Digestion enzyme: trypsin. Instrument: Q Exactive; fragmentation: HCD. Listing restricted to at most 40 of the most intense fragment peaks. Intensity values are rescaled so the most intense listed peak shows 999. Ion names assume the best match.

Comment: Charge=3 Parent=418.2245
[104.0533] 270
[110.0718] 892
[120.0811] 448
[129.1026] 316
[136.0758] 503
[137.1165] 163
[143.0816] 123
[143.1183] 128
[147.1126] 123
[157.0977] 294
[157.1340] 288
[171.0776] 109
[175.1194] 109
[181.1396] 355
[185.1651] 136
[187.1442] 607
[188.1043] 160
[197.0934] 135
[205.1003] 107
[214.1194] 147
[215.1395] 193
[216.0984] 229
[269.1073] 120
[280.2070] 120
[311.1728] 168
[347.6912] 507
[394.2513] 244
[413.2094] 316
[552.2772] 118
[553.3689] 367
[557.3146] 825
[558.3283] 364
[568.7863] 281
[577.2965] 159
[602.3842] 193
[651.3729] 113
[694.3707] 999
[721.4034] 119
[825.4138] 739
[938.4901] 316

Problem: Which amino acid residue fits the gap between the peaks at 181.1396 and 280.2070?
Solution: Gap of 99.0674 observed, consistent with residue mass 99.0684 for valine (V).

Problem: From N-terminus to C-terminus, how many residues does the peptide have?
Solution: Residues: 10.

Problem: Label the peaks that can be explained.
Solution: 181.1396 = y1, 280.2070 = y2, 394.2513 = y3, 557.3146 = y4, 694.3707 = y5, 347.6912 = y5++, 825.4138 = y6, 413.2094 = y6++, 938.4901 = y7, 577.2965 = y9++, 214.1194 = b2, 568.7863 = y9-NH3++, 197.0934 = b2-NH3, 187.1442 = int(TL-CO), 188.1043 = int(NT-CO), 215.1395 = int(TL), 216.0984 = int(NT), 269.1073 = int(MH), 104.0533 = M immonium, 110.0718 = H immonium, 136.0758 = Y immonium

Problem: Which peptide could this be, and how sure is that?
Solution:
#1 VNTLMHYNVR[Label:13C(6)] [99%]